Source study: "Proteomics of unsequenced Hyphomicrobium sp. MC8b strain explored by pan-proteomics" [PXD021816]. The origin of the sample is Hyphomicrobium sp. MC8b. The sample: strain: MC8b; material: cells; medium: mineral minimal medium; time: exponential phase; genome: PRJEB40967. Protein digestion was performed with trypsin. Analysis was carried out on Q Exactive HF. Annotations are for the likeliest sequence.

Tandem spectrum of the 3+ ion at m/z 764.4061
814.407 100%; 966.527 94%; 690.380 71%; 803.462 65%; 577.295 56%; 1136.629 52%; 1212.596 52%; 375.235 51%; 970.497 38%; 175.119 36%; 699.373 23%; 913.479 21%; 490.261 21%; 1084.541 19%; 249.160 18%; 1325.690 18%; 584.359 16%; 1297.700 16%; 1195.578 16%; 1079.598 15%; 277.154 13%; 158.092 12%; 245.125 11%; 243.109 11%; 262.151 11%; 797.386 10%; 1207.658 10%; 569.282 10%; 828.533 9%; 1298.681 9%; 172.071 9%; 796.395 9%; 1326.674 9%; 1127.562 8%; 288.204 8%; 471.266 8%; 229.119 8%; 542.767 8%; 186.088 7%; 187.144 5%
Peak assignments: -
Peptide call: none found